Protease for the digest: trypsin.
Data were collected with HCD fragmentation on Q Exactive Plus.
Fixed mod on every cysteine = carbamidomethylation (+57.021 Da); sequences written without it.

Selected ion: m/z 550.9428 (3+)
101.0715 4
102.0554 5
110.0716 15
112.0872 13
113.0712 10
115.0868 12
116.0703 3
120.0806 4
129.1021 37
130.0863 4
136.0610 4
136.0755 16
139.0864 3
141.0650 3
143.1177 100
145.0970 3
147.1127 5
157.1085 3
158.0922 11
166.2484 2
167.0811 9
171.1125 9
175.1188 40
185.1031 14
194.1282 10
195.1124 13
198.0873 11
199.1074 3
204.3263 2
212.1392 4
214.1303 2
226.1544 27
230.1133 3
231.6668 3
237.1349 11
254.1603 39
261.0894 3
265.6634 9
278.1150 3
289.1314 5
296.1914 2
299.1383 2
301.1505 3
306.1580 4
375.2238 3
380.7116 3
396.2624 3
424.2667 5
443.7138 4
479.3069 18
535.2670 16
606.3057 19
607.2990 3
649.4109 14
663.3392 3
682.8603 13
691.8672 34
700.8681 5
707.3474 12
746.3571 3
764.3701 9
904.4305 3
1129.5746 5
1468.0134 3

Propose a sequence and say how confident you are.
GLPRPKS[Phospho]AGTATQMR (very high)

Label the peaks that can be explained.
m/z 101.07: immonium Q
m/z 112.09: immonium R-NH3
m/z 143.12: a2
m/z 157.11: y1-H2O
m/z 158.09: y1-NH3
m/z 171.11: b2
m/z 175.12: y1
m/z 226.15: internal PK
m/z 230.11: internal TQ
m/z 254.16: internal PR
m/z 289.13: y2-NH3
m/z 301.15: internal ATQ
m/z 306.16: y2
m/z 424.27: b4
m/z 479.31: internal PRPK
m/z 535.27: y4
m/z 606.31: y5
m/z 649.41: b6
m/z 691.87: y13-H3PO4++
m/z 707.35: y6
m/z 746.36: y7-H2O
m/z 764.37: y7
m/z 904.43: y9-H3PO4
m/z 1129.57: y11-H3PO4

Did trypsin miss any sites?
1 in total, after K6.